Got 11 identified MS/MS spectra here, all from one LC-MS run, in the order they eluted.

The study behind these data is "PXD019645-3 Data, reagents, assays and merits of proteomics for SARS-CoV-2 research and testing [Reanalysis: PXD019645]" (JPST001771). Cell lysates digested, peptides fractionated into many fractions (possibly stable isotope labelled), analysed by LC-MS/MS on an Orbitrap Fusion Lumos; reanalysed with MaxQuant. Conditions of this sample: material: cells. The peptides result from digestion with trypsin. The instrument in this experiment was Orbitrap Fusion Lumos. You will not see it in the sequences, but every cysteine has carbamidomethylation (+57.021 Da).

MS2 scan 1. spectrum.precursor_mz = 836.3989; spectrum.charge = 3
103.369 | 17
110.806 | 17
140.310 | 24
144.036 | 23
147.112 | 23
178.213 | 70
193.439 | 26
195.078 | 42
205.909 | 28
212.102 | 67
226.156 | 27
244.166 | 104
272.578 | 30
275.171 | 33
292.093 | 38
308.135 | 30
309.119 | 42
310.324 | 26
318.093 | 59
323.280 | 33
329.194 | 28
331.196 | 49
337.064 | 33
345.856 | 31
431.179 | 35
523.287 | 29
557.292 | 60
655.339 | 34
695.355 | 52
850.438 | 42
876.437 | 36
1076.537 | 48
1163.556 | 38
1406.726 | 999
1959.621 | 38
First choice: NPNQSSQVMDPPTARPTEPESPK
Confidence in the match: 0.90
Other candidates: -
Bonds covered: 8 of 22
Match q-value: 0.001
Assigned peaks: y13 at 1406.73 | y2 at 244.17 | b2 at 212.10 | y5 at 557.29 | y13-NH3²⁺ at 695.36 | y3 at 331.20 | b3-NH3 at 309.12 | b2-NH3 at 195.08 | y16²⁺ at 876.44 | y12²⁺ at 655.34 | b3-H2O at 308.14 | int TAR at 329.19 | y2-H2O at 226.16 | y1 at 147.11

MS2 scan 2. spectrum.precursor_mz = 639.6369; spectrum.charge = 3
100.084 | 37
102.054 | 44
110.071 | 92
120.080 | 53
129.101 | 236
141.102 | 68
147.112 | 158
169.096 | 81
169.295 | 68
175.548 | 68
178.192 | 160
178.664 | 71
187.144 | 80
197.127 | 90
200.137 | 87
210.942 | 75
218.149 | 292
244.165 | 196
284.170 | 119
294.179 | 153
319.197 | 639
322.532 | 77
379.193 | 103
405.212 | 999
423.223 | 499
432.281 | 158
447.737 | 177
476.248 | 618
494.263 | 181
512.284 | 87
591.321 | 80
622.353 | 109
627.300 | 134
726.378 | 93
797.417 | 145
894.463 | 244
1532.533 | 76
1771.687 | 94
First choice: KTDDFGSSNAPAVDLDHK
Confidence in the match: 0.90
Other candidates: -
Bonds covered: 7 of 17
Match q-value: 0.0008
Assigned peaks: y8 at 894.46 | y1-H2O at 129.10 | y4-H2O at 494.26 | y8²⁺ at 447.74 | y1 at 147.11 | y7 at 797.42 | y5 at 627.30 | y2 at 284.17 | y6 at 726.38 | H immonium at 110.07 | y4 at 512.28 | F immonium at 120.08

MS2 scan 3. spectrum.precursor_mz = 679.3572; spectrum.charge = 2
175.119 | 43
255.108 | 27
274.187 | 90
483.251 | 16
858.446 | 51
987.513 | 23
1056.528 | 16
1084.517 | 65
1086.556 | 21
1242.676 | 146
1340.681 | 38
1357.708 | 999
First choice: DRVEASSLPEVR
Confidence in the match: 0.90
Other candidates: -
Bonds covered: 5 of 11
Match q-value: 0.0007
Assigned peaks: prec at 1357.71 | y11 at 1242.68 | y2 at 274.19 | b10 at 1084.52 | b8 at 858.45 | y1 at 175.12 | b2-NH3 at 255.11 | y9 at 987.51 | a10 at 1056.53 | y4-NH3 at 483.25

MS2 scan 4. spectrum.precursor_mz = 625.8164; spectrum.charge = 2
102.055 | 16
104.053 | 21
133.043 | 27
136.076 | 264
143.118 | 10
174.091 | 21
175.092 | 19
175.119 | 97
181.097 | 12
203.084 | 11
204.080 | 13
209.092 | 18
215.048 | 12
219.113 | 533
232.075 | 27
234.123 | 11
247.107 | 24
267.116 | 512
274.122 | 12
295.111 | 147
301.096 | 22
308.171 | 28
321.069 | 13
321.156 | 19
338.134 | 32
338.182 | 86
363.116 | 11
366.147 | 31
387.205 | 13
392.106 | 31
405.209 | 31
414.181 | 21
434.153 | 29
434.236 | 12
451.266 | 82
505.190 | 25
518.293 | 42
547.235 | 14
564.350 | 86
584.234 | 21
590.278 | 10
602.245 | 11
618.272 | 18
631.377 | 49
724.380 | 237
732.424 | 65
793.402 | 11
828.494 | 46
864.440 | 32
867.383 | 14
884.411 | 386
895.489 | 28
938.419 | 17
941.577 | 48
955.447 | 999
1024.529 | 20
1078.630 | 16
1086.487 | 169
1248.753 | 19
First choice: EPEYTLLTER
Confidence in the match: 0.90
Other candidates: -
Bonds covered: 7 of 9
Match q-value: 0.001
Assigned peaks: Y immonium at 136.08 | y1 at 175.12 | y6 at 732.42 | y5 at 631.38 | y4 at 518.29 | b3-H2O at 338.13 | y3 at 405.21 | y7 at 895.49 | y8 at 1024.53 | b2-H2O at 209.09 | a1 at 102.06 | b5-H2O at 602.25

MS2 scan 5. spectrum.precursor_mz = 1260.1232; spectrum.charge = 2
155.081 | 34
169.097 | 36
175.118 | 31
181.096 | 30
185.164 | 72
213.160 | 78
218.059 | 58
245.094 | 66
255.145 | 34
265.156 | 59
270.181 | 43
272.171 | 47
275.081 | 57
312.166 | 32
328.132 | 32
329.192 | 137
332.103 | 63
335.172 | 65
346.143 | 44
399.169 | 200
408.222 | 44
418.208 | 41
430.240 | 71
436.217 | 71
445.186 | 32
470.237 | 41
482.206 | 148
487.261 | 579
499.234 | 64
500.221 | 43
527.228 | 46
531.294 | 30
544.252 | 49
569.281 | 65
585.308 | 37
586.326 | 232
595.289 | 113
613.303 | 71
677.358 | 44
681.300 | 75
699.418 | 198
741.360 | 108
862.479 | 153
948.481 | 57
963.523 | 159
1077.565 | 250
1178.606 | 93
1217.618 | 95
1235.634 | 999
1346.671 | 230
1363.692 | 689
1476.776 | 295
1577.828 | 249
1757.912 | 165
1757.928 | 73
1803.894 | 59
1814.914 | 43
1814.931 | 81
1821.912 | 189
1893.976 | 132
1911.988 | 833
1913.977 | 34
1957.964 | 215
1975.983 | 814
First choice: VLGCNPGPM[Oxidation]TLQGTNTYLVGTGPR
Confidence in the match: 0.99
Other candidates: -
Bonds covered: 19 of 23
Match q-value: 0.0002
Assigned peaks: y12 at 1235.63 | y19-CH4SO at 1911.99 | y19 at 1975.98 | y13 at 1363.69 | y5 at 487.26 | y14 at 1476.78 | y10 at 1077.57 | y15 at 1577.83 | y6 at 586.33 | y13-NH3 at 1346.67 | y19-H2O at 1957.96 | int PGPM[Oxidation] at 399.17 | y7 at 699.42 | y17 at 1821.91 | y17-CH4SO at 1757.91 | y9 at 963.52 | y8 at 862.48 | y3 at 329.19 | y12-H2O at 1217.62 | y11 at 1178.61 | y18-CH4SO at 1814.93 | b2 at 213.16 | b7-NH3 at 681.30 | a2 at 185.16 | y4 at 430.24 | int PGPM[Oxidation]TL at 613.30 | int PM[Oxidation] at 245.09 | int GCN at 332.10 | y17-H2O at 1803.89 | int GC at 218.06 | int CN at 275.08 | b5 at 544.25 | y2 at 272.17 | b5-NH3 at 527.23 | int PM[Oxidation]T at 346.14 | b3 at 270.18 | y5-NH3 at 470.24 | int PG at 155.08 | y2-NH3 at 255.15 | int LGCN at 445.19 | y3-NH3 at 312.17 | int PM[Oxidation]T-H2O at 328.13 | y1 at 175.12

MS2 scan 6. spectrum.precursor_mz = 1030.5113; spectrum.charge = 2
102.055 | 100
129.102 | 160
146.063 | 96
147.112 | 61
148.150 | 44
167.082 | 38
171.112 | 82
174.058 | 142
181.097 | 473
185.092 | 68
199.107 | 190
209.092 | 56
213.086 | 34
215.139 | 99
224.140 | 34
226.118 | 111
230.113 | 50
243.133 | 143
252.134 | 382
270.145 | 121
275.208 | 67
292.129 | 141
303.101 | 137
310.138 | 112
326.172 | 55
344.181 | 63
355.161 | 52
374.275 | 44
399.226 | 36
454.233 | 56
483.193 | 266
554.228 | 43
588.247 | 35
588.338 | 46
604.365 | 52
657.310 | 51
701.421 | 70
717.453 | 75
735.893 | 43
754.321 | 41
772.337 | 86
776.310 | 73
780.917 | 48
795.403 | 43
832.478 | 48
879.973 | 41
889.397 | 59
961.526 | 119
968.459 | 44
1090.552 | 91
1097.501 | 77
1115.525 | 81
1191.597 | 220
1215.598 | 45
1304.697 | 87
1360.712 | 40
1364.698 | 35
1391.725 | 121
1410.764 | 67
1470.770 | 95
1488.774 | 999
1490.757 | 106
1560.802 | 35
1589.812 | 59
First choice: [Acetyl]-MEPTAPSLTEEDLTEVKK
Confidence in the match: 0.99
Other candidates: -
Bonds covered: 14 of 17
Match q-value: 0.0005
Assigned peaks: y13 at 1488.77 | int PT-H2O at 181.10 | int PTA-H2O at 252.13 | b4-H2O at 483.19 | y10 at 1191.60 | int PT at 199.11 | y1-H2O at 129.10 | b1 at 174.06 | b2 at 303.10 | y12 at 1391.73 | int PTA at 270.15 | y8 at 961.53 | E immonium at 102.06 | int LT at 215.14 | a1 at 146.06 | y13-H2O at 1470.77 | y9 at 1090.55 | y11 at 1304.70 | int PT-CO at 171.11 | y6 at 717.45 | int PS at 185.09 | y2 at 275.21 | int LTE at 344.18 | y1 at 147.11 | int LTE-H2O at 326.17 | y5 at 604.37 | int PSLTEE at 657.31 | y7 at 832.48 | y3 at 374.28 | y13-H2O²⁺ at 735.89 | b5-H2O at 554.23 | int PS-H2O at 167.08 | int PSLT at 399.23

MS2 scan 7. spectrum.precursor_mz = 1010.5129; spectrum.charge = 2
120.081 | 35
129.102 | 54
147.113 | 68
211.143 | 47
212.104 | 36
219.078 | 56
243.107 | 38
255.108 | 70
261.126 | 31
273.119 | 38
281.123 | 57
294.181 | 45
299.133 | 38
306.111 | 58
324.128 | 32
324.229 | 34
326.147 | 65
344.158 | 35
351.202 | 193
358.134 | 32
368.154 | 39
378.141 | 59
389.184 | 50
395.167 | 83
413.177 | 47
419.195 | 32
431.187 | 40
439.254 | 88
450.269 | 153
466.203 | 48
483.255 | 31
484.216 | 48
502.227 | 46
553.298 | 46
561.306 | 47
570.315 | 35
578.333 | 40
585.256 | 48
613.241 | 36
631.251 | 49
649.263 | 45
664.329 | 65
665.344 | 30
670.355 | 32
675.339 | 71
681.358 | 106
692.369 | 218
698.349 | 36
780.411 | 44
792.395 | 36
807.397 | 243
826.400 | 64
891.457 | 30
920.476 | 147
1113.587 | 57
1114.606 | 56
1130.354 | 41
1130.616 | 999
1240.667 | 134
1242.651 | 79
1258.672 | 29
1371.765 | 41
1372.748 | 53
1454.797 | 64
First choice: AGGSASAM[Oxidation]LQPLLDNQVGFK
Confidence in the match: 0.99
Other candidates: -
Bonds covered: 15 of 19
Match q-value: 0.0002
Assigned peaks: y10 at 1130.62 | y7 at 807.40 | y6 at 692.37 | y3 at 351.20 | y4 at 450.27 | y8 at 920.48 | y11-H2O at 1240.67 | int PLLDNQ at 681.36 | int PLLD at 439.25 | y6-NH3 at 675.34 | b4-H2O at 255.11 | y1 at 147.11 | b5-H2O at 326.15 | b10-CH4SO at 826.40 | y13-CH4SO at 1454.80 | int SAM[Oxidation] at 306.11 | y10-NH3 at 1113.59 | int AM[Oxidation] at 219.08 | y1-H2O at 129.10 | int M[Oxidation]LQ at 389.18 | b8-H2O at 631.25 | b7-H2O at 484.22 | b6-H2O at 413.18 | y5-NH3 at 561.31 | int PL at 211.14 | int PLLDN at 553.30 | b7 at 502.23 | y2 at 294.18 | b8 at 649.26 | y12 at 1371.77 | y5 at 578.33 | b6 at 431.19 | int NQ at 243.11 | b4 at 273.12 | b9-CH4SO at 698.35 | b5 at 344.16 | F immonium at 120.08 | int PLL at 324.23 | int DNQ at 358.13 | int SAM[Oxidation]L at 419.20 | int M[Oxidation]L at 261.13 | y11 at 1258.67

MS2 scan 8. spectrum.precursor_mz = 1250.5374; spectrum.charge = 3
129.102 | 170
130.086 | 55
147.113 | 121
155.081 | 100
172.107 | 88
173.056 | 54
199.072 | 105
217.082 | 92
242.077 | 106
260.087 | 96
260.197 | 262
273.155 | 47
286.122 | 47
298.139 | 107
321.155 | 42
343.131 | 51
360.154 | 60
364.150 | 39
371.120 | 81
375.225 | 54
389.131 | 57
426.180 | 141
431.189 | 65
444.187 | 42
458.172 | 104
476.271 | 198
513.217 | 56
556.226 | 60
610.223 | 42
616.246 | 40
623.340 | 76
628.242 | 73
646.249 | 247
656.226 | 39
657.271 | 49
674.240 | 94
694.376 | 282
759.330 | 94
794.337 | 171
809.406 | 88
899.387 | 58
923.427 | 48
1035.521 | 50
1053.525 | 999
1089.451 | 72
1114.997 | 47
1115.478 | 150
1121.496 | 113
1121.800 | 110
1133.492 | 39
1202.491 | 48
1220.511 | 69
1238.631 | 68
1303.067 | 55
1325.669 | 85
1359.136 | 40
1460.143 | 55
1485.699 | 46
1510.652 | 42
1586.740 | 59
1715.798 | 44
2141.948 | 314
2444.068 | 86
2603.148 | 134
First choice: GDSEPGMGTSDLGTSESPAEEETCSGKPFDAFTDLK
Confidence in the match: 0.99
Other candidates: -
Bonds covered: 20 of 35
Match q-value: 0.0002
Assigned peaks: y9 at 1053.53 | y19 at 2141.95 | y6 at 694.38 | y2 at 260.20 | a7 at 646.25 | y4 at 476.27 | y1-H2O at 129.10 | y24 at 2603.15 | y1 at 147.11 | int PAE at 298.14 | b3-H2O at 242.08 | int SE-H2O at 199.07 | int PG at 155.08 | b3 at 260.09 | b7 at 674.24 | int SE at 217.08 | y7 at 809.41 | y12 at 1325.67 | b4-H2O at 371.12 | y5 at 623.34 | y11 at 1238.63 | int PFDA at 431.19 | int PAEEE at 556.23 | int PFD at 360.15 | y14 at 1586.74 | b4 at 389.13 | y1-NH3 at 130.09 | y3 at 375.23 | b2 at 173.06 | y9-H2O at 1035.52 | int PAEEET at 657.27 | y20²⁺ at 1115.00 | int SGK at 273.16 | int PGM at 286.12 | y13 at 1485.70 | y15 at 1715.80 | int FTD at 364.15 | b7-H2O at 656.23

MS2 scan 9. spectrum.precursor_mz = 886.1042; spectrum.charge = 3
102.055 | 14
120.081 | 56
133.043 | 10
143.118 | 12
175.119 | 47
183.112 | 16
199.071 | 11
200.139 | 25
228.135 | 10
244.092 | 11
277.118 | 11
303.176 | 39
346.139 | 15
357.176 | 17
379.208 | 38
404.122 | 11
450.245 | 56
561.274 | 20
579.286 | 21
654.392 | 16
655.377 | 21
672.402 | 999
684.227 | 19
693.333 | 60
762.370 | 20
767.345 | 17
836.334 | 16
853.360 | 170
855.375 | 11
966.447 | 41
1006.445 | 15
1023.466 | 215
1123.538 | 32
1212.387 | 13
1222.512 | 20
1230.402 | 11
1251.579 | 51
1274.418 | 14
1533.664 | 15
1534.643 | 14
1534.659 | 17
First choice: QVLDQLLLEAPDVSEEDKSEDQR
Confidence in the match: 0.90
Other candidates: -
Bonds covered: 7 of 22
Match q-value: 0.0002
Assigned peaks: y1 at 175.12 | y2 at 303.18 | a2 at 200.14 | y10 at 1222.51 | y6 at 762.37 | y13²⁺ at 767.35 | y13 isotope at 1534.66 | y13 at 1533.66 | y8 at 1006.45 | E immonium at 102.06 | b2 at 228.14

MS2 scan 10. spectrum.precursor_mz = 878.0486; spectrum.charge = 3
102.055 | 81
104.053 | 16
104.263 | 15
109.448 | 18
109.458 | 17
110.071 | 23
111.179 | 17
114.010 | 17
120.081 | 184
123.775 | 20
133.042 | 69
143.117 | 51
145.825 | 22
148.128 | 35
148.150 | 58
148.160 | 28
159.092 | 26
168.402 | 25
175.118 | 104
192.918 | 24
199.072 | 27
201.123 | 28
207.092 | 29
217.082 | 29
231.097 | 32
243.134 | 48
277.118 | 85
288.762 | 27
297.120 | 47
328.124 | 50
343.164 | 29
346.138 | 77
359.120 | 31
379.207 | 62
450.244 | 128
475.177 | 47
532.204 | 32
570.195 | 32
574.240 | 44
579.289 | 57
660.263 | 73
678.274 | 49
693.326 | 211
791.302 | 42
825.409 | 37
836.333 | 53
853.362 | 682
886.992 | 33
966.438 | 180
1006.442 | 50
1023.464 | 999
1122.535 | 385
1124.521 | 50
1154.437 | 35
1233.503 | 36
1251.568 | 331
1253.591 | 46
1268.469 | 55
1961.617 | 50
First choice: ESFEGQMTEDNIEVGICNEAGFR
Confidence in the match: 0.99
Other candidates: -
Bonds covered: 14 of 22
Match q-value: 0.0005
Assigned peaks: y9 at 1023.46 | y7 at 853.36 | y10 at 1122.54 | y11 at 1251.57 | y6 at 693.33 | F immonium at 120.08 | y8 at 966.44 | y4 at 450.24 | y1 at 175.12 | int FE at 277.12 | a1 at 102.06 | b3-H2O at 346.14 | b6-H2O at 660.26 | C(cam) immonium at 133.04 | y3 at 379.21 | y5 at 579.29 | b11 at 1268.47 | y7-NH3 at 836.33 | y9-NH3 at 1006.44 | b6 at 678.27 | int IE at 243.13 | b4-H2O at 475.18 | b7-H2O at 791.30 | b10 at 1154.44 | int TE at 231.10 | b5-H2O at 532.20 | int EDN at 359.12 | b2 at 217.08 | b2-H2O at 199.07 | M immonium at 104.05

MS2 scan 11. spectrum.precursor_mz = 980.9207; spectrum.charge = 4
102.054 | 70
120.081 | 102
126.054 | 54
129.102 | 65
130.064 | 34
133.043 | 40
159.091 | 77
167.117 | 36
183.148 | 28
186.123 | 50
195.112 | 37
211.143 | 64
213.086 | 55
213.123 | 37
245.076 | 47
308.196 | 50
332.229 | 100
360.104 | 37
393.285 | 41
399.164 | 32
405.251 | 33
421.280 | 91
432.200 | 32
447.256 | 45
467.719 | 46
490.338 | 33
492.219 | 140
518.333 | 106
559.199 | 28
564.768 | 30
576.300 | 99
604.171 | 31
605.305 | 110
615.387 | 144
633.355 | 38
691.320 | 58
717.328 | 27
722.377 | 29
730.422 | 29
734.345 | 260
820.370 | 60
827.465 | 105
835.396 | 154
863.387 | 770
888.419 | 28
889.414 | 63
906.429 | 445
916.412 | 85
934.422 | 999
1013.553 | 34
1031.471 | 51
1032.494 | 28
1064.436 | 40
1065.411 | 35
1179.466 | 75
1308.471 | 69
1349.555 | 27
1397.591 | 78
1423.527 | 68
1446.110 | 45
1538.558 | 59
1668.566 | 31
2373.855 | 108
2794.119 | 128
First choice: RYGDIEEAPPPPLLPDWCFEDDEDEDEDEDGKK
Confidence in the match: 0.99
Other candidates: -
Bonds covered: 16 of 32
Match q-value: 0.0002
Assigned peaks: b8 at 934.42 | b7 at 863.39 | a8 at 906.43 | b6 at 734.35 | a7 at 835.40 | int PPPPLL at 615.39 | b4 at 492.22 | b5 at 605.31 | int PPPLL at 518.33 | F immonium at 120.08 | y3 at 332.23 | y5 at 576.30 | int PPLL at 421.28 | b8-H2O at 916.41 | W immonium at 159.09 | y10 at 1179.47 | E immonium at 102.05 | y12 at 1423.53 | y1-H2O at 129.10 | int PL at 211.14 | y7 at 820.37 | y13 at 1538.56 | y6 at 691.32 | int PD at 213.09 | b9 at 1031.47 | int GK at 186.12 | int PPL at 308.20 | int ED at 245.08 | b8²⁺ at 467.72 | y4 at 447.26 | C(cam) immonium at 133.04 | y9 at 1064.44 | int PPLLPD at 633.36 | int EDD at 360.10 | int PP at 195.11 | int PP-CO at 167.12 | int PPPL at 405.25 | int PDW at 399.16 | b7²⁺ at 432.20 | b10²⁺ at 564.77 | int PDWC at 559.20 | int PL-CO at 183.15 | b6-NH3 at 717.33